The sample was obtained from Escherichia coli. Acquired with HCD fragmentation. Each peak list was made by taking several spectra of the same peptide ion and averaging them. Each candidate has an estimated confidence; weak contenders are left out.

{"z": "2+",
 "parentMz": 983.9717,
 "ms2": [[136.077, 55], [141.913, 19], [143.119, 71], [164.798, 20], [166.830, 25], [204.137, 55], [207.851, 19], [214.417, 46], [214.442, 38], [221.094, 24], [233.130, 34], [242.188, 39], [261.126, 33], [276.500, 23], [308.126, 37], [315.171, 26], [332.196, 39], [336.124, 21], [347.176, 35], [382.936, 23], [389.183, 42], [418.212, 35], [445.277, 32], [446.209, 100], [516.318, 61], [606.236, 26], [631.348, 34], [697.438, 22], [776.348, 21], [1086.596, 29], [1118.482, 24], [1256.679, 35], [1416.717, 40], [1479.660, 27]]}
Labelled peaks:
136.077	imm Y
204.137	y2
315.171	y3-NH3
332.196	y3
445.277	y4
516.318	y5
631.348	y6
1086.596	y10
1256.679	y12
1416.717	y13
Peptide candidates: {"Y[Carbamidomethyl]GMAAC[Carbamidomethyl]AVDNLIDALQGK": "90%"}
Molecular formula: C83H135N23O28S2; Explained intensity: 33%; Backbone bonds with an ion: 8 of 17; From protein: Glyoxylate/hydroxypyruvate reductase B (ghrB, P37666); Protein's organism: Escherichia coli